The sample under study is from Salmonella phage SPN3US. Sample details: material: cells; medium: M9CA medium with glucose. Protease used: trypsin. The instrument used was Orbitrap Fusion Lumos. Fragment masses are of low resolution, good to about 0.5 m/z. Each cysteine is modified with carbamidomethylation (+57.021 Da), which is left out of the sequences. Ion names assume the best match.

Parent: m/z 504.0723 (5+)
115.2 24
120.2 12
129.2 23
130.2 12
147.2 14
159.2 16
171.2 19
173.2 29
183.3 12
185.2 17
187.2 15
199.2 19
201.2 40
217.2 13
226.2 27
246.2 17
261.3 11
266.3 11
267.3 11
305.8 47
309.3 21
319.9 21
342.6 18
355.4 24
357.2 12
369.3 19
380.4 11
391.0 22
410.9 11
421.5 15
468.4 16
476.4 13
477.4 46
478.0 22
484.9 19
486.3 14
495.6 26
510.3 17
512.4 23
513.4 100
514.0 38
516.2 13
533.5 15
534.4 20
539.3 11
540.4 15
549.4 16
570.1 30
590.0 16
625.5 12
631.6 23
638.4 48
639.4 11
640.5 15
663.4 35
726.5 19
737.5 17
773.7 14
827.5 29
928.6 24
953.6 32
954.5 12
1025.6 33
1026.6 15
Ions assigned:
* 147.2 = y1
* 246.2 = y2
* 512.4 = y4
* 625.5 = y5
* 726.5 = y6
* 827.5 = y7
* 928.6 = y8
* 1025.6 = y9
* 513.4 = y9(2+)
* 570.1 = y10(2+)
* 266.3 = b2
* 539.3 = b5
* 638.4 = b6
* 319.9 = b6(2+)
* 737.5 = b7
* 369.3 = b7(2+)
* 953.6 = b9
* 477.4 = b9(2+)
* 590.0 = b11(2+)
* 640.5 = b12(2+)
* 129.2 = y1-H2O
* 357.2 = y3-H2O
* 631.6 = b12-H2O(2+) or b18(3+)
* 639.4 = b6 M+1
* 954.5 = b9 M+1
* 1026.6 = y9 M+1
Candidate: KHESGVVTDPQTVLPTTTLHEVK
Confidence in the match: 99%
Molecular formula: C110H182N30O37
Calculated monoisotopic mass: 2515.3282 Da
Mass error: -1.2 ppm
Bond coverage: 16 of 22
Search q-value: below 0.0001